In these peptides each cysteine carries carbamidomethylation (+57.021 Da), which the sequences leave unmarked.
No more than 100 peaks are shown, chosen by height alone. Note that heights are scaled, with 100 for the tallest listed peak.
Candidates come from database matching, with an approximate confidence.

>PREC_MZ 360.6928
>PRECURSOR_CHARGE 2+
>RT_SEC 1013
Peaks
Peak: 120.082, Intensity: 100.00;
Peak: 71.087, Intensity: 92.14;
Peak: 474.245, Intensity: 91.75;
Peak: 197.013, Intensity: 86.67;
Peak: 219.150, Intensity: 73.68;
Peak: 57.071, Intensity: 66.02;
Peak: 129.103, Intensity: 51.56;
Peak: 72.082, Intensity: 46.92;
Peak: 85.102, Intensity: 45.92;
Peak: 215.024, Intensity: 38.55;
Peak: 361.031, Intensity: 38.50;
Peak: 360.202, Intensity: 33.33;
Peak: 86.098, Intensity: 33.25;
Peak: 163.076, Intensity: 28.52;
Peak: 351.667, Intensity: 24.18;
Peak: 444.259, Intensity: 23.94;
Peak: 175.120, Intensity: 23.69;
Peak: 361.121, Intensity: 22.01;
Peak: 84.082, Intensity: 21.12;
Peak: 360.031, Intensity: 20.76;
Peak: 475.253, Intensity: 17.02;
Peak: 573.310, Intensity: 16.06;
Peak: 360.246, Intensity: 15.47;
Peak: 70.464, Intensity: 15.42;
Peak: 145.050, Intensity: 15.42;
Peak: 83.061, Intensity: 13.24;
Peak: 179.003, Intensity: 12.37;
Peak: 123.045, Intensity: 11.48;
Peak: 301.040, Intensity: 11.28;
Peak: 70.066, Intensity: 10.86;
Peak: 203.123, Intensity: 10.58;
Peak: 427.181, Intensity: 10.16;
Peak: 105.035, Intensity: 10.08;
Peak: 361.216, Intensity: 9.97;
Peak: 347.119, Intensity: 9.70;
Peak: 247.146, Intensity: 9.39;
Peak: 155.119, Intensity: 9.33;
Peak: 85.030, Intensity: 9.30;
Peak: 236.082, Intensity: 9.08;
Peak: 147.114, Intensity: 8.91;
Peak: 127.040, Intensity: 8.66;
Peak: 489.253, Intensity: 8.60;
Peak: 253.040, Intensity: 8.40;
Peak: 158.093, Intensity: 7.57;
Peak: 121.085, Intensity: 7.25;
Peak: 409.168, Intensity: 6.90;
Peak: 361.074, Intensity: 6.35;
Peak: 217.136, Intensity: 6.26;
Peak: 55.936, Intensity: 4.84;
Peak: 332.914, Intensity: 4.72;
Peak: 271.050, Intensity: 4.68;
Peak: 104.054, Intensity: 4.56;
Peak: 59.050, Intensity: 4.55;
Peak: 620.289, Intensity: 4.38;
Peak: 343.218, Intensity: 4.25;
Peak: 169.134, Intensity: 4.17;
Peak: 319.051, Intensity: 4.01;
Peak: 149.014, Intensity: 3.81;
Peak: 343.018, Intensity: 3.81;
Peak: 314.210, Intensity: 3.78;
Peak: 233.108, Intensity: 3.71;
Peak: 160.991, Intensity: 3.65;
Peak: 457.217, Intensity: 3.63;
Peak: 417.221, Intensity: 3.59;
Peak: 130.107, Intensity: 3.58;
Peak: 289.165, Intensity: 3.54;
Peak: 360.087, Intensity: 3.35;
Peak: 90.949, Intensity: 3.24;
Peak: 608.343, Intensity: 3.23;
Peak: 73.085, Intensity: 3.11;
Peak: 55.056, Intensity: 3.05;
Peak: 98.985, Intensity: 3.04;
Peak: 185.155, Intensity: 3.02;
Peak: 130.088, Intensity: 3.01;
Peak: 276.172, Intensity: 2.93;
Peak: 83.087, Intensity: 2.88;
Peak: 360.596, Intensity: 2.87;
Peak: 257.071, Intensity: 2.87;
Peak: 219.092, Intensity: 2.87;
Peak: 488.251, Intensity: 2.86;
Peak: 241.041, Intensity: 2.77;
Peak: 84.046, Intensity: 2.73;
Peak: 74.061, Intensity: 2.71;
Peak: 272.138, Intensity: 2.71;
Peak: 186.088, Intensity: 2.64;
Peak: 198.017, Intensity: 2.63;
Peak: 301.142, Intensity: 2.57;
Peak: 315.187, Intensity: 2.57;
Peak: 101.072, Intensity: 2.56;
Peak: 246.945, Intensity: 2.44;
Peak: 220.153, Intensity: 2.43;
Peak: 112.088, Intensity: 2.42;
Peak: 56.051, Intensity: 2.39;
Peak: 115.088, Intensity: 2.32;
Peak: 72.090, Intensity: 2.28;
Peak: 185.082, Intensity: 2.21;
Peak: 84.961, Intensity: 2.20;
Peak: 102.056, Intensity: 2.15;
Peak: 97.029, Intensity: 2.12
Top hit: FVGQGGR (0.99)
Modifications: none; Formula: C31H49N11O9; Calculated monoisotopic mass: 719.3715 Da; Cleavages seen: 6 of 6; Observed mass: 719.371 Da; Order taken from the database: none
Assigned peaks: imm V at 72.082; imm V M+1 at 73.085; imm Q-NH3 at 84.046; imm Q at 101.072; imm R-NH3 at 112.088; imm F at 120.082; imm F M+1 at 121.085; y1-NH3 at 158.093; y1 at 175.120; a2 at 219.150; a2 M+1 at 220.153; b2 at 247.146; y3-NH3 at 272.138; a3 at 276.172; y3 at 289.165; y4 at 417.221; y5-NH3 at 457.217; y5 at 474.245; y5 M+1 at 475.253; b5 at 489.253; y6 at 573.310

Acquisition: The protease used was trypsin. The instrument was Q Exactive.